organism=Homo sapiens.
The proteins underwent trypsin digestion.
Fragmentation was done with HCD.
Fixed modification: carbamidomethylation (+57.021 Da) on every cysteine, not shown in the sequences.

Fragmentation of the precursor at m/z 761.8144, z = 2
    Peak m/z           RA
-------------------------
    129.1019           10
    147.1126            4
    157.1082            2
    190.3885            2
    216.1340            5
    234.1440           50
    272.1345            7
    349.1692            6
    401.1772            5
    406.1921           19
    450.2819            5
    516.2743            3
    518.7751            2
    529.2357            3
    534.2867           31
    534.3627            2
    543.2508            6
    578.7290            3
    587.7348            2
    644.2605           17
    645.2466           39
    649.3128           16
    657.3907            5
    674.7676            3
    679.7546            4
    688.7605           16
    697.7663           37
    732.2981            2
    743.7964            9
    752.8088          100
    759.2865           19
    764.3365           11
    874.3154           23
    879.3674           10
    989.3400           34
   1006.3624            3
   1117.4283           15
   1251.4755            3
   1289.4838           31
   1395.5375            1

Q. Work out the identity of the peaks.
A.
147.1126  y1
234.1440  y2
349.1692  y3
406.1921  y4
534.2867  y5
649.3128  y6
764.3365  y7
879.3674  y8
272.1345  b2
401.1772  b3
529.2357  b4
644.2605  b5
759.2865  b6
874.3154  b7
989.3400  b8
1117.4283  b9
587.7348  b10++
1289.4838  b11
645.2466  b11++
688.7605  b12++
129.1019  y1-H2O
216.1340  y2-H2O
516.2743  y5-H2O
578.7290  b10-H2O++
679.7546  b12-H2O++
752.8088  p-H2O++

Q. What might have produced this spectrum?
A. RDEQDDDDKGDSK (firm, 99%)

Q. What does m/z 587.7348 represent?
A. The ion at m/z 587.7348 is b10++, corresponding to the first 10 residues (RDEQDDDDKG), charge 2+.

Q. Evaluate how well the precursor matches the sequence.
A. m/z calculated: 761.8162. Resulting error: -2.4 ppm.

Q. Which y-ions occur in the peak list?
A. y1, y2, y3, y4, y5, y6, y7 and y8.

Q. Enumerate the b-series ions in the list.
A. b2, b3, b4, b5, b6, b7, b8, b9, b10, b11 and b12.